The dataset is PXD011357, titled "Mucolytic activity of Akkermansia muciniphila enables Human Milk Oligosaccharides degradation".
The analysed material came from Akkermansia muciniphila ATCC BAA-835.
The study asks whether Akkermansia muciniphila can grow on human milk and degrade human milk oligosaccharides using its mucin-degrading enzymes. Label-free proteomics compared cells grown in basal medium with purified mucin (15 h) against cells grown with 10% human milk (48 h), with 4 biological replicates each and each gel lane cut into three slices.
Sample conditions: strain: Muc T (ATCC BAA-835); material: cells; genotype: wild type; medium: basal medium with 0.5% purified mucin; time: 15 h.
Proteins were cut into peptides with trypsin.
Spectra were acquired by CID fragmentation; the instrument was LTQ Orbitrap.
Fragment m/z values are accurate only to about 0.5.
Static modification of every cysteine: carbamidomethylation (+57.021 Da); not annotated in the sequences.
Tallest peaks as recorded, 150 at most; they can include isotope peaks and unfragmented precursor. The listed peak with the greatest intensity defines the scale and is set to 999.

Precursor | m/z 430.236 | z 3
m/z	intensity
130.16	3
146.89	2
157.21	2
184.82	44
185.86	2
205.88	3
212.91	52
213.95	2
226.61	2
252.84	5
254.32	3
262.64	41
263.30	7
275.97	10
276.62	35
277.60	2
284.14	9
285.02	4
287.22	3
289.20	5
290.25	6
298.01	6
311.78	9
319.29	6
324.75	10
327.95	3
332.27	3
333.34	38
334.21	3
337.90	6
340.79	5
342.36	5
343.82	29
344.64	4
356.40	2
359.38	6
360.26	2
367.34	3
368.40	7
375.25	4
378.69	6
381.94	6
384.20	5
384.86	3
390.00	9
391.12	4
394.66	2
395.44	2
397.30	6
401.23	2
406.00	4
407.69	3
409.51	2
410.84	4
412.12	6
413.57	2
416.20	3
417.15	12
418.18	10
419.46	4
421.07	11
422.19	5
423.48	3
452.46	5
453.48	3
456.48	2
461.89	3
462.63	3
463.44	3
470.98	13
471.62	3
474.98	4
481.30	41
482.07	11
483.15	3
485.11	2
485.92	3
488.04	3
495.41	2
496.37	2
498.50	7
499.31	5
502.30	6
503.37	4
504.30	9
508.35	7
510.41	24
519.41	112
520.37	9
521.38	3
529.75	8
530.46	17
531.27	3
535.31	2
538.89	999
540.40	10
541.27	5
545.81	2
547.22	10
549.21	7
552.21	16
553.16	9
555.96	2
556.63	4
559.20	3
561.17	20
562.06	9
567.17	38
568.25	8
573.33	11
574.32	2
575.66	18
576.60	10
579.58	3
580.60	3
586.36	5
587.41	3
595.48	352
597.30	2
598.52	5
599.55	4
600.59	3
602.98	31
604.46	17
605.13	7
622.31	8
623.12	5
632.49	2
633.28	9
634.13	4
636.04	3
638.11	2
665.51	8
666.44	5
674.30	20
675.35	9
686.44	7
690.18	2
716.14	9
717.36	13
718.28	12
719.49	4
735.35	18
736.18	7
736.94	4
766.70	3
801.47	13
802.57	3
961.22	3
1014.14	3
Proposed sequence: VLDCDIANLKK, 99%
Mods: only the fixed ones; Formula: C55H97N15O18S; Bond coverage: 4 of 10; Protein: Phosphoribosylformylglycinamidine synthase subunit PurL (purL, B2UP02); Organism: Akkermansia muciniphila; Neutral mass: 1287.686 Da
Ions assigned: 184.82 a2, 212.91 b2, 343.82 y6^2, 481.30 y8^2, 538.89 y9^2, 595.48 y10^2, 602.98 b5